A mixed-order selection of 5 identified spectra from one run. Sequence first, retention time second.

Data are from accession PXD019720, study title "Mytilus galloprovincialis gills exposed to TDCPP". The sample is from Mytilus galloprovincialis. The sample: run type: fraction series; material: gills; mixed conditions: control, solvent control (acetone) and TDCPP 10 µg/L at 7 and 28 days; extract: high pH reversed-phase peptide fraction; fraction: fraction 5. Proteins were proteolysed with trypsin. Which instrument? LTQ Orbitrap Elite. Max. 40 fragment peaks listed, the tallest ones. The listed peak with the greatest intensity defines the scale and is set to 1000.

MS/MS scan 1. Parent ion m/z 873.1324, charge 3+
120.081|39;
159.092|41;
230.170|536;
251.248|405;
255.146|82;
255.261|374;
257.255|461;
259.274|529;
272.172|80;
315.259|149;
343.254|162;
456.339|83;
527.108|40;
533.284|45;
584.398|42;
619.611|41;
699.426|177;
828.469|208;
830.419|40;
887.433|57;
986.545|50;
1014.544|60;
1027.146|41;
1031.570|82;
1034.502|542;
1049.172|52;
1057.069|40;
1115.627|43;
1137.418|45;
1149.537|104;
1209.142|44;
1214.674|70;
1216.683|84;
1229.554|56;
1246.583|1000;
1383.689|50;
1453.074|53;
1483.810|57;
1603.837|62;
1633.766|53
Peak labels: 272.172 -> y2+ | 533.284 -> y4+ | 830.419 -> y7+ | 887.433 -> y8+ | 1034.502 -> y9+ | 1149.537 -> y10+ | 1246.583 -> y11+ | 1603.837 -> y12+ | 343.254 -> b1+ | 456.339 -> b2+ | 584.398 -> b3+ | 699.426 -> b4+ | 828.469 -> b5+ | 1014.544 -> b6+ | 255.146 -> y2-NH3+ | 1229.554 -> y11-NH3+ | 315.259 -> a1+ | 120.081 -> imm(F) | 159.092 -> imm(W) | 230.170 -> tag ion
Call: [TMT6plex]-ILQDEWK[TMT6plex]PDFGPAEFNPR (0.99)
tR = 171.2 min

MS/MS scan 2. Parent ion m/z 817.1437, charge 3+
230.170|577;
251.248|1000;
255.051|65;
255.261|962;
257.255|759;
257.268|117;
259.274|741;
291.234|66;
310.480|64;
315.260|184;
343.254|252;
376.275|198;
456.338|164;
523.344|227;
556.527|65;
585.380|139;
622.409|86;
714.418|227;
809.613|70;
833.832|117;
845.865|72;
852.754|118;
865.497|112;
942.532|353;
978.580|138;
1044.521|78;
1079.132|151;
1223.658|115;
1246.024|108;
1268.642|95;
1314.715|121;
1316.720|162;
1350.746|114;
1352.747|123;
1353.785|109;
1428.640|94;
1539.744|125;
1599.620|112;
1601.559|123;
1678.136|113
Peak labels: 376.275 -> y1+ | 523.344 -> y2+ | 622.409 -> y3+ | 865.497 -> y5+ | 978.580 -> y6+ | 343.254 -> b1+ | 456.338 -> b2+ | 585.380 -> b3+ | 714.418 -> b4+ | 942.532 -> b6+ | 315.260 -> a1+ | 230.170 -> tag ion
Call: [TMT6plex]-LLEELDGK[TMT6plex]DLNEVFK[TMT6plex] (0.99)
tR = 185.0 min

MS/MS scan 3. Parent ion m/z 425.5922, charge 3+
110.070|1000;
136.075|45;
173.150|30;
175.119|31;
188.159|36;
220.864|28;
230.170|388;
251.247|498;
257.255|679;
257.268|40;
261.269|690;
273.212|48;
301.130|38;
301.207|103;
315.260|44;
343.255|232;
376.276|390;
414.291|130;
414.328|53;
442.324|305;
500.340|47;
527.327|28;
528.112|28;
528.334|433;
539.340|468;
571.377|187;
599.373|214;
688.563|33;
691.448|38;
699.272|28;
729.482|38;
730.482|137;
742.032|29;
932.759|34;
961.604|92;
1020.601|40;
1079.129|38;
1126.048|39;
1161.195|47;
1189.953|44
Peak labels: 376.276 -> y1+ | 539.340 -> y2+ | 301.207 -> b1+ | 414.291 -> b2+ | 528.334 -> b3+ | 599.373 -> b4+ | 273.212 -> a1+ | 500.340 -> a3+ | 571.377 -> a4+ | 301.130 -> internal HY | 110.070 -> imm(H) | 136.075 -> imm(Y) | 230.170 -> tag ion
Call: [TMT6plex]-AINAHYK[TMT6plex] (0.98)
tR = 55.5 min

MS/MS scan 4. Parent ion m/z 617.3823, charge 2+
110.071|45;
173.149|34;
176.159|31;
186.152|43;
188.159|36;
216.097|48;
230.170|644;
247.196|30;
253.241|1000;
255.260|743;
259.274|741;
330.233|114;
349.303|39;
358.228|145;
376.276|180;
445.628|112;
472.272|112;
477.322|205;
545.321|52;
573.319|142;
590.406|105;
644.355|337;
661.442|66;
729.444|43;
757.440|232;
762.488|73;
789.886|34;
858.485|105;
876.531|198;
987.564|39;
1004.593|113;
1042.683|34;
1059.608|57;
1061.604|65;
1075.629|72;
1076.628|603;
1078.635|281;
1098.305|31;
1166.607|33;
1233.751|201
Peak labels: 376.276 -> y1+ | 477.322 -> y2+ | 590.406 -> y3+ | 661.442 -> y4+ | 762.488 -> y5+ | 876.531 -> y6+ | 358.228 -> b1+ | 472.272 -> b2+ | 573.319 -> b3+ | 644.355 -> b4+ | 757.440 -> b5+ | 858.485 -> b6+ | 330.233 -> a1+ | 545.321 -> a3+ | 729.444 -> a5+ | 1233.751 -> parent+ | 230.170 -> tag ion
Call: [TMT6plex]-QNTAITK[TMT6plex] (0.99)
tR = 55.9 min

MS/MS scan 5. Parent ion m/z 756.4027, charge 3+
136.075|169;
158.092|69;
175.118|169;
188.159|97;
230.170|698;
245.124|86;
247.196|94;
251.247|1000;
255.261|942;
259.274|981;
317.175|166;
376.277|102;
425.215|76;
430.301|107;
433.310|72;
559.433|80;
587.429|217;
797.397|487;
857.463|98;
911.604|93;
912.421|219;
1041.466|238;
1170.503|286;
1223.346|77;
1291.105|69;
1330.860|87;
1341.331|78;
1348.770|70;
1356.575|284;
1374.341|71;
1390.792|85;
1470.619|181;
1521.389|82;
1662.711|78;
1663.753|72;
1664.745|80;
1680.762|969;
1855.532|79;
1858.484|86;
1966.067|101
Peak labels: 175.118 -> y1+ | 425.215 -> y3+ | 797.397 -> y6+ | 912.421 -> y7+ | 1041.466 -> y8+ | 1170.503 -> y9+ | 1356.575 -> y10+ | 1470.619 -> y11+ | 1680.762 -> y13+ | 587.429 -> b1+ | 911.604 -> b4+ | 158.092 -> y1-NH3+ | 245.124 -> y2-NH3+ | 1663.753 -> y13-NH3+ | 559.433 -> a1+ | 136.075 -> imm(Y) | 230.170 -> tag ion | 1664.745 -> y13-NH3+ isotope
Call: [TMT6plex]-K[TMT6plex]PLNWEEDMQLYSR (0.99)
tR = 139.2 min